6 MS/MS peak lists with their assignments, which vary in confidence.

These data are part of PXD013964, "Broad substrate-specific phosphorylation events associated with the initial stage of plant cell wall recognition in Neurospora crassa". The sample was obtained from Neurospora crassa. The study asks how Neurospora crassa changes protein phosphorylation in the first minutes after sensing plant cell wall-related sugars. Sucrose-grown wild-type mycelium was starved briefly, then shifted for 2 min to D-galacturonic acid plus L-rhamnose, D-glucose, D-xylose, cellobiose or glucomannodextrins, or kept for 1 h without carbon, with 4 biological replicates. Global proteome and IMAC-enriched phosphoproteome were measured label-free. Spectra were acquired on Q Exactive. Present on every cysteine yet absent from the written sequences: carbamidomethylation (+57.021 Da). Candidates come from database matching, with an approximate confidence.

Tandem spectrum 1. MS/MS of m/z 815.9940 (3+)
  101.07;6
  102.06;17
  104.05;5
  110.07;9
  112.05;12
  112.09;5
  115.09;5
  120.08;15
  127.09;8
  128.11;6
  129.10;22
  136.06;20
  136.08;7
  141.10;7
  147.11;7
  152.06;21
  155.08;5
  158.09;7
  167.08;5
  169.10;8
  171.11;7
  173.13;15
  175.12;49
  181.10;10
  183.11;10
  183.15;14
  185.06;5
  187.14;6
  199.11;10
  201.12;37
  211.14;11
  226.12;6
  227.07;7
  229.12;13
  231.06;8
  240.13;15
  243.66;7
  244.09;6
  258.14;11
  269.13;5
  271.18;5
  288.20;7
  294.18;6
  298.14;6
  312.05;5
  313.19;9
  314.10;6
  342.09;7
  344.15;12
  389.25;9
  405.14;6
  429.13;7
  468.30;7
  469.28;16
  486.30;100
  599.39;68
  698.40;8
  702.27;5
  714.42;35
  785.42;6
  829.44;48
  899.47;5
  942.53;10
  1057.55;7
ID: no peptide assigned

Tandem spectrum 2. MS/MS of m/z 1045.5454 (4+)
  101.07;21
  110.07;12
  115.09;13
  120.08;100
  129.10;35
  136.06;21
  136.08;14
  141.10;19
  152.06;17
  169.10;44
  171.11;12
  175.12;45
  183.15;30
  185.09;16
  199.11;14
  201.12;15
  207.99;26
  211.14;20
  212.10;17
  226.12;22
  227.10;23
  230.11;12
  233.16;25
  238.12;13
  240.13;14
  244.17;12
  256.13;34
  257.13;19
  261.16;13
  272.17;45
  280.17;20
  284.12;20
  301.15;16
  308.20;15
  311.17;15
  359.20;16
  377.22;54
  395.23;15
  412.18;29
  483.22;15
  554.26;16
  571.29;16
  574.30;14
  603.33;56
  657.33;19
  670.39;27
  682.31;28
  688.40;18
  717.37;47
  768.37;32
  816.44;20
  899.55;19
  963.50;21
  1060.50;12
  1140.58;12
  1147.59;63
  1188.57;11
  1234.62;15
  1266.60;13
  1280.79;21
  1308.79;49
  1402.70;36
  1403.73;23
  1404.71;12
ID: none found

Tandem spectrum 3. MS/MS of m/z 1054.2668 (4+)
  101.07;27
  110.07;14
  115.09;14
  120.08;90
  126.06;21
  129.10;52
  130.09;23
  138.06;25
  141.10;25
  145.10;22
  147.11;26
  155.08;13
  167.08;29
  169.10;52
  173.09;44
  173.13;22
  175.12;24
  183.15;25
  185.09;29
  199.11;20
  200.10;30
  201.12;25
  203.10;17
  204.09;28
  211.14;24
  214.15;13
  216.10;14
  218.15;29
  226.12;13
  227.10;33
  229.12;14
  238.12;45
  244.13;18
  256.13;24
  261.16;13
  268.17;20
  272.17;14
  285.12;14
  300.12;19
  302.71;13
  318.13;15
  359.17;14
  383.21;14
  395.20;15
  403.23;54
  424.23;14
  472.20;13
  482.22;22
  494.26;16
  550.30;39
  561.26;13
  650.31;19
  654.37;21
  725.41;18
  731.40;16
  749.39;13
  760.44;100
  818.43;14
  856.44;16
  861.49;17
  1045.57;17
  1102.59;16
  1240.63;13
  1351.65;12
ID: not identified

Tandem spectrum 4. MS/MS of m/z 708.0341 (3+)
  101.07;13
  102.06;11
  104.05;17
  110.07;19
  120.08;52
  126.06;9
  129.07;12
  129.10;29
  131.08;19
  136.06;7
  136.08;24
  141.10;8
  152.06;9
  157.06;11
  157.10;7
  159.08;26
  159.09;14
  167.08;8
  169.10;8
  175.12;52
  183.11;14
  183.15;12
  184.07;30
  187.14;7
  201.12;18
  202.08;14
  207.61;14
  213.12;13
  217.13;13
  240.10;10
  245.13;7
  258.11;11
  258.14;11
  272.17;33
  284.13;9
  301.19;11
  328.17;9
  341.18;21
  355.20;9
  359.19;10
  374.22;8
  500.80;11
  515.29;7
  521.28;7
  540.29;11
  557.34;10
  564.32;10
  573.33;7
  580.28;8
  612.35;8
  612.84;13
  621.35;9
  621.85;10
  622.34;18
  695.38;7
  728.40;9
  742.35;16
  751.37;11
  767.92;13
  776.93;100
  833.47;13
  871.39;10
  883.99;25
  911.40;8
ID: not identified

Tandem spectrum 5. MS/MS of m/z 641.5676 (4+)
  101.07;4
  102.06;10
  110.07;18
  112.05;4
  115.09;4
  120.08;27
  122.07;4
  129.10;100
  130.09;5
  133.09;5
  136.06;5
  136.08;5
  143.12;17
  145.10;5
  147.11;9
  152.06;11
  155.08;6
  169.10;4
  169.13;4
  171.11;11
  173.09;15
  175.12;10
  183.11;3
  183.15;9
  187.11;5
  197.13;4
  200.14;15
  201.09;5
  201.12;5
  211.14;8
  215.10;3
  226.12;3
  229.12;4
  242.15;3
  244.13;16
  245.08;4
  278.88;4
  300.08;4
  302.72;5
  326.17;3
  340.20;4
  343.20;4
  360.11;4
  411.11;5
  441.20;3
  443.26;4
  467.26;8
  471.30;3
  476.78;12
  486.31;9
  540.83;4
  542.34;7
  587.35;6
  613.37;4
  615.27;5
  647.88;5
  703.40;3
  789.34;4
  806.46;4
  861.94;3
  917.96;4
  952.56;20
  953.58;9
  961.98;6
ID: unknown

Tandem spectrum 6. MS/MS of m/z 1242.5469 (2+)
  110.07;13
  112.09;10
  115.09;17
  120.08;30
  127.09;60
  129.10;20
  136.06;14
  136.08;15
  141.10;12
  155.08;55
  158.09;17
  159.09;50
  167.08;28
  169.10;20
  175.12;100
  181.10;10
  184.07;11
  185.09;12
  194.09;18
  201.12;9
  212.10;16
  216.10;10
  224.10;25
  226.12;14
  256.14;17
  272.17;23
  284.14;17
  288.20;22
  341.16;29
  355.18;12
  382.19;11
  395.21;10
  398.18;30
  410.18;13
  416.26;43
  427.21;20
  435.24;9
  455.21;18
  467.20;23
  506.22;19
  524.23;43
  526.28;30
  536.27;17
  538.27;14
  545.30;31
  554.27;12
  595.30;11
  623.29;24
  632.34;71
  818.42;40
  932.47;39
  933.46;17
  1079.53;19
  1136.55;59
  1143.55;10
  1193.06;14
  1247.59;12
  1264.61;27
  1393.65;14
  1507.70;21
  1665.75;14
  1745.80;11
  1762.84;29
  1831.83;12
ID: GPWGGVS[+79.9663]PGTNEQGFNWSEQLR at M+1 (0.99)
Molecular formula: C106H152N31O37P
Residues whose order the peaks leave open: G1-P2, G9-T10
Fragment ions:
mz,ion
112.09,imm R-NH3
120.08,imm F
127.09,a2
155.08,b2
158.09,y1-NH3
159.09,imm W
175.12,y1
216.10,int. TN
256.14,int. PW-CO
284.14,int. PW
288.20,y2
341.16,b3
398.18,b4
416.26,y3
427.21,a5
455.21,b5
526.28,a6
536.27,b6-H2O
545.30,y4
554.27,b6
623.29,b7-H3PO4
632.34,y5
818.42,y6
932.47,y7
933.46,y7 isotope
1079.53,y8
1136.55,y9
1193.06,precursor-H3PO4(2+)
1247.59,y10-NH3
1264.61,y10
1393.65,y11
1507.70,y12
1665.75,y14
1745.80,y15-NH3
1762.84,y15
1831.83,y16-H3PO4